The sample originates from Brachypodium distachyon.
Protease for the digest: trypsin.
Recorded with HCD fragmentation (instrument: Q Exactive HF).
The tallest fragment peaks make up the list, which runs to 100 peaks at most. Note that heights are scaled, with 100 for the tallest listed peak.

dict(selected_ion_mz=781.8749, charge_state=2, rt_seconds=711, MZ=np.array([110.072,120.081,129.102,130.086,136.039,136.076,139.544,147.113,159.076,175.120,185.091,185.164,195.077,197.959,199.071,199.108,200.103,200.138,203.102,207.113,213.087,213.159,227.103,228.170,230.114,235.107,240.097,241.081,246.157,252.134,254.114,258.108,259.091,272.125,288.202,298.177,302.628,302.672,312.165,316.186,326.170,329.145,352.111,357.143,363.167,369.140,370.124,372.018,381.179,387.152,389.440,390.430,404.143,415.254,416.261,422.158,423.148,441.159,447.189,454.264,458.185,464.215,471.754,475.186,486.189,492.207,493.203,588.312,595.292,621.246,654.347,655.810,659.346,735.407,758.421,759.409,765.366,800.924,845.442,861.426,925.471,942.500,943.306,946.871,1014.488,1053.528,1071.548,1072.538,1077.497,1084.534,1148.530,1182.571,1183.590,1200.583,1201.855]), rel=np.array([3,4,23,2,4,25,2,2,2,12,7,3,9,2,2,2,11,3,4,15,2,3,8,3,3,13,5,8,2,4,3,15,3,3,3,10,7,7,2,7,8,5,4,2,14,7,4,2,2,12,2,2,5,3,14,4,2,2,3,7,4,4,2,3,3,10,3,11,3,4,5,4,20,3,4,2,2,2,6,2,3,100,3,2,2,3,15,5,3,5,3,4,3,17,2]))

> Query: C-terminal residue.
R, that is, arginine.

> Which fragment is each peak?
y(1) +R (175.120), y(2) +L (288.202), y(3) +Q (416.261), y(5) +GD (588.312), y(6) +A (659.346), y(7) +V (758.421), y(8) +S (845.442), y(9) +P (942.500), y(9)^2 (471.754), y(10) +E (1071.548), y(11) +E (1200.583), b(2) +YA (235.107), b(3) +Q (363.167), b(4) +E (492.207), b(5) +E (621.246), y(9)-NH3 (925.471), y(10)-H2O (1053.528), y(11)-H2O (1182.571), y(12)-H2O^2 (655.810), b(4)-NH3 (475.186), a(2) (207.113), a(4) (464.215), PS internal (185.091), EP-CO internal (199.108), AQ internal (200.103), EP internal (227.103), QE-CO internal (230.114), QE-H2O internal (240.097), EE-H2O internal (241.081), QE internal (258.108), EE internal (259.091), AQE internal (329.145), QEE-H2O internal (369.140), QEE internal (387.152), AQEE internal (458.185), Y immonium (136.076)

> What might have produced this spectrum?
YAQEEPSVAGDQLR, probability 0.99